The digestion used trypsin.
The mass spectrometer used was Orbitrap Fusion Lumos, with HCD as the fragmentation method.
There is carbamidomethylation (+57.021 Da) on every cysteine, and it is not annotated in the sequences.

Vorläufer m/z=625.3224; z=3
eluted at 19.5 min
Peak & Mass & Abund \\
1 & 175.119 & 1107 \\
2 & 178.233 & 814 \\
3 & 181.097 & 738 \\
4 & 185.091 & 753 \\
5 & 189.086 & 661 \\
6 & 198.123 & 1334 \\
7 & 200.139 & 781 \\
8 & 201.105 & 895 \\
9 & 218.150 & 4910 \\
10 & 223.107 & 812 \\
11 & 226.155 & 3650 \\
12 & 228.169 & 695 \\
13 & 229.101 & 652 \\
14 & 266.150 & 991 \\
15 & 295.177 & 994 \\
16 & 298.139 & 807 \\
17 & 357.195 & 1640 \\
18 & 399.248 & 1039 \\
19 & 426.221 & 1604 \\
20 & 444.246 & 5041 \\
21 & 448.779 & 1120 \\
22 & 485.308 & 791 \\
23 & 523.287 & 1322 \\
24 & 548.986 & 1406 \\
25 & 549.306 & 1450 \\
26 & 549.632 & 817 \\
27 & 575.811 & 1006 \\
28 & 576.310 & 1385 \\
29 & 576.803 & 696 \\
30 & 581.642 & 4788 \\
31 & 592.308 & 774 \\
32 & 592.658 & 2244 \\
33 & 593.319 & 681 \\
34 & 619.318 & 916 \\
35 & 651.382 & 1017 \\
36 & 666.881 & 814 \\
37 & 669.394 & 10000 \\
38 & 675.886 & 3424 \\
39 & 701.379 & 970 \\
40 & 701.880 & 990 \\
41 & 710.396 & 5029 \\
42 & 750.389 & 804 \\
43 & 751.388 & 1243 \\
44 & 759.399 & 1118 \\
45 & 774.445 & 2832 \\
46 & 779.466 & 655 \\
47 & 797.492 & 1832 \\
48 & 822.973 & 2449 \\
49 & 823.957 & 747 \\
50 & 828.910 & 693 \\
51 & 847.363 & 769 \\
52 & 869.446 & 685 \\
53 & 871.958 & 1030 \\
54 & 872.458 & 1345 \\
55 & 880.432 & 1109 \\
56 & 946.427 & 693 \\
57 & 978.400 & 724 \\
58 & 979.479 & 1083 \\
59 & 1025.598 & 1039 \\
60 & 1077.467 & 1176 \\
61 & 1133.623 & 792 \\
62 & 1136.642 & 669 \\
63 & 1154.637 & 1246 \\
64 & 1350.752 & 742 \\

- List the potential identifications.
  MPKS[Phospho]PVEEVKPKPEAK (confidence 99%)

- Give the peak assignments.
  y2+ = 218.150 | y4+ = 444.246 | y6+ = 669.394 | y7+ = 797.492 | y7++ = 399.248 | y8++ = 448.779 | y9+ = 1025.598 | y10+ = 1154.637 | y12+ = 1350.752 | y12++ = 675.886 | y15++ = 871.958 | y15+++ = 581.642 | b2+ = 229.101 | b3+ = 357.195 | b8+ = 978.400 | b9+ = 1077.467 | b14++ = 828.910 | y2-H2O+ = 200.139 | y6-H2O+ = 651.382 | y10-H2O+ = 1136.642 | y13-H3PO4++ = 710.396 | y14-H3PO4++ = 774.445 | y15-H3PO4++ = 822.973 | b4-H3PO4+ = 426.221 | b7-H3PO4+ = 751.388 | b8-H3PO4+ = 880.432 | a2+ = 201.105 | precursor-H3PO4+++ = 592.658 | precursor-H2O+++ = 619.318 | internal-PK = 226.155 | internal-VK = 228.169 | internal-PEA = 298.139 | internal-PKPEA = 523.287 | y15++ isotope = 872.458